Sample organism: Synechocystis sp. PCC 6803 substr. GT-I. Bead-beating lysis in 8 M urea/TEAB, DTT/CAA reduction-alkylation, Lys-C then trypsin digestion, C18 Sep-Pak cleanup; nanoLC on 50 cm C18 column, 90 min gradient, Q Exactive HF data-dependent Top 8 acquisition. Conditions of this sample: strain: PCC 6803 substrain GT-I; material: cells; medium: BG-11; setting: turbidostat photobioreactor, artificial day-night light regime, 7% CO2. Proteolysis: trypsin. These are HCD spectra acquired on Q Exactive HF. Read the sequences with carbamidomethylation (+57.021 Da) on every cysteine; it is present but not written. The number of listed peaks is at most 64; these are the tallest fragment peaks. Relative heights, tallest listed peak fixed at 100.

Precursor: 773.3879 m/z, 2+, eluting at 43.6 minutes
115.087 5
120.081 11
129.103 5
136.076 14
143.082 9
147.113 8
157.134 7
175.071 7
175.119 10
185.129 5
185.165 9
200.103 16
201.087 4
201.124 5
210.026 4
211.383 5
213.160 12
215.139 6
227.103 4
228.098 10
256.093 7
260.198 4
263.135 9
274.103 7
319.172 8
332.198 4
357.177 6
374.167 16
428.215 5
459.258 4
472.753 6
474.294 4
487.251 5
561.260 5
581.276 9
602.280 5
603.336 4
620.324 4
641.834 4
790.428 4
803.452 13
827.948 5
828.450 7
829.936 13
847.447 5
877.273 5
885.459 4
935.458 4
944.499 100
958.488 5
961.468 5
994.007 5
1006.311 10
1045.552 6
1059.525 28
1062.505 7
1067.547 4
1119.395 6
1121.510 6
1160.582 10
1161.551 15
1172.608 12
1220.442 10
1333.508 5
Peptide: SSAQLDPGGLMAVGSR (high)
Modified residues: none
Monoisotopic mass: 1544.7617 Da
Explained intensity: 42%
Bond coverage: 9 of 15
Protein match: Slr1762 protein (slr1762, P73039)
Position in protein: 36-51
Taxon: Synechocystis sp.
Measured neutral mass: 1544.761 Da
Order taken from the database: A3-Q4, G9-L10, M11-V13, G14-S15
Fragment ions: 175.071: b2, 175.119: y1, 228.098: b3-H2O, 319.172: y3, 357.177: int. QLD, 374.167: b4, 428.215: int. AQLD, 459.258: a5, 472.753: y10(2+), 487.251: b5, 602.280: b6, 620.324: y6, 641.834: y13-H2O(2+), 790.428: y8, 847.447: y9, 944.499: y10, 1059.525: y11, 1172.608: y12